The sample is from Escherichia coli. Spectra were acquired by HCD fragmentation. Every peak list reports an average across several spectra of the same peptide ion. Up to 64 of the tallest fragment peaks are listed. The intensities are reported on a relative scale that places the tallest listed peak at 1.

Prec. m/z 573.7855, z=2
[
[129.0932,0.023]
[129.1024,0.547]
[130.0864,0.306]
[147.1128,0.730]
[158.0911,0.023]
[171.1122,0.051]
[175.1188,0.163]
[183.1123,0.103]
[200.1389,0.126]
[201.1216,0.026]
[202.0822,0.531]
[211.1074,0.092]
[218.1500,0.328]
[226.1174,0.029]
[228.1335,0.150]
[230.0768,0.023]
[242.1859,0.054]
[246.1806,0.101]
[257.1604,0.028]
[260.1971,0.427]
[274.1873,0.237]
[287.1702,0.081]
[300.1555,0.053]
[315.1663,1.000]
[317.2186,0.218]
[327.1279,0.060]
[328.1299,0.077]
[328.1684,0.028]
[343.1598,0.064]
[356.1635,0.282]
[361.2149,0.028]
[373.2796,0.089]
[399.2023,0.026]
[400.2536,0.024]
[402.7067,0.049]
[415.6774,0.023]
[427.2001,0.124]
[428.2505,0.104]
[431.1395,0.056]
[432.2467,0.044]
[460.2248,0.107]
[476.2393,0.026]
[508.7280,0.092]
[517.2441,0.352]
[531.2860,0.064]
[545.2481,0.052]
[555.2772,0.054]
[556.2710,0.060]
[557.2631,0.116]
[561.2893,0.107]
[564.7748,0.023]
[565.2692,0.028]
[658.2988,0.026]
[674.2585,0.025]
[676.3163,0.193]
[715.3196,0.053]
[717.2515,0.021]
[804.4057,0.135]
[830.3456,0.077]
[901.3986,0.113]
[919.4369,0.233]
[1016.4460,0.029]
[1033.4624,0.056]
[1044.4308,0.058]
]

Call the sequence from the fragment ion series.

The uncharged mass of the precursor at m/z 573.7855 (2+) is 1145.556 Da.

The y ions, taken from the C-terminus, build up from water plus a proton (19.018):
y1 147.1128: +128.0950 = K
y2 246.1806: +99.0678 = V
y3 317.2186: +71.0380 = A
y4 432.2467: +115.0281 = D
y5 561.2893: +129.0426 = E
y6 676.3163: +115.0270 = D
y7 804.4057: +128.0894 = K
y8 919.4369: +115.0312 = D
y9 1033.4624: +114.0255 = N
The whole peptide (MH+) lies 113.10 above the last y ion, matching L/I

Take a proton (1.007) as the start and read the b series from the N-terminus:
b2 228.1335: +227.1262 = a gap (could be A + R, or L/I + N, or Q + V, in either order)
b3 343.1598: +115.0263 = D
b ion 715.3196: +372.1598 = maybe W + W
b ion 830.3456: +115.0260 = D
b ion 901.3986: +71.0530 = A
Difference between MH+ less water and the last b ion: 227.15 = a gap (could be A + R, or K + V, in either order)

This spectrum was matched to LNDKDEDAVK, which has a computed mass of 1145.556 Da. The masses do not tell L from I, so that choice is not read from the ladders.

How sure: very high, 99%
Ion assignments: 129.1024 [y1-H2O] | 130.0864 [y1-NH3] | 147.1128 [y1] | 171.1122 [int. AV] | 200.1389 [a2] | 202.0822 [int. ND-CO] | 211.1074 [b2-NH3] | 228.1335 [b2] | 230.0768 [int. ND] | 246.1806 [y2] | 315.1663 [a3] | 317.2186 [y3] | 343.1598 [b3] | 402.7067 [y7++] | 415.6774 [b7++] | 431.1395 [int. DEDA] | 432.2467 [y4] | 460.2248 [y8++] | 508.7280 [y9-NH3++] | 517.2441 [y9++] | 561.2893 [y5] | 564.7748 [parent-H2O++] | 565.2692 [parent-NH3++] | 658.2988 [y6-H2O] | 676.3163 [y6] | 715.3196 [b6] | 804.4057 [y7] | 830.3456 [b7] | 901.3986 [b8] | 919.4369 [y8] | 1016.4460 [y9-NH3] | 1033.4624 [y9]